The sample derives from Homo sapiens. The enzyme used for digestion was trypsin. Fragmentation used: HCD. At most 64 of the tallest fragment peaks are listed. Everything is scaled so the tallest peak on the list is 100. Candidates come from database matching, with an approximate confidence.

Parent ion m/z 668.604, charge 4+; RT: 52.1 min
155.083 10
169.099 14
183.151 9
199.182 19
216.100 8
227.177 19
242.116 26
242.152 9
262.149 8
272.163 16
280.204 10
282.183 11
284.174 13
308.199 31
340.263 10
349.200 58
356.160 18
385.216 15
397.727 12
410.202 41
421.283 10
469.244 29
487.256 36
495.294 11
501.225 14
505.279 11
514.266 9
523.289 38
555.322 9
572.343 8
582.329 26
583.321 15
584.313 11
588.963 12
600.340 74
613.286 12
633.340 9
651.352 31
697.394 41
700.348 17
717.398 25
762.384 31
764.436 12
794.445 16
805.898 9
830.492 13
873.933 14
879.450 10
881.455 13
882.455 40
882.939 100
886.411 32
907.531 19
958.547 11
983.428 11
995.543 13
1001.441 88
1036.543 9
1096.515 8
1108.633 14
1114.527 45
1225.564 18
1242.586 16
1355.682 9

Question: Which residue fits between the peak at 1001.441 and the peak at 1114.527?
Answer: Delta = 113.086; match: leucine or isoleucine (L/I) (residue mass 113.084).

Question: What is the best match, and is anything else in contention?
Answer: ISQSALPPLPGSPAIQIN[Deamidated]GEWETHK, almost certain, 99%

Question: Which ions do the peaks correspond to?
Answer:
int. PG 155.083
int. PA 169.099
int. SQ 216.100
int. PGS 242.116
int. IQ 242.152
int. SAL 272.163
int. ALP 282.183
y2 284.174
int. LPP 308.199
int. LPPL 421.283
b5-H2O 469.244
b5 487.256
y8++ 501.225
y4 514.266
int. PGSPAI 523.289
a6 572.343
b6-H2O 582.329
y16+++ 588.963
b6 600.340
y10-NH3++ 613.286
b7 697.394
y5 700.348
y13++ 762.384
b8 794.445
y14++ 805.898
y16-H2O++ 873.933
y16++ 882.939
y7 886.411
b9 907.531
y8-H2O 983.428
y8 1001.441
y19++ 1036.543
y9-H2O 1096.515
y9 1114.527
y10-NH3 1225.564
y10 1242.586
y11 1355.682

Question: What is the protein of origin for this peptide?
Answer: Rho GTPase-activating protein 12 (ARHGAP12, Q8IWW6), residues 251 to 275.

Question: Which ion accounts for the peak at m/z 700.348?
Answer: m/z 700.348 is y5: the last 5 residues (WETHK), charge 1+.

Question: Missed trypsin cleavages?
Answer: Zero.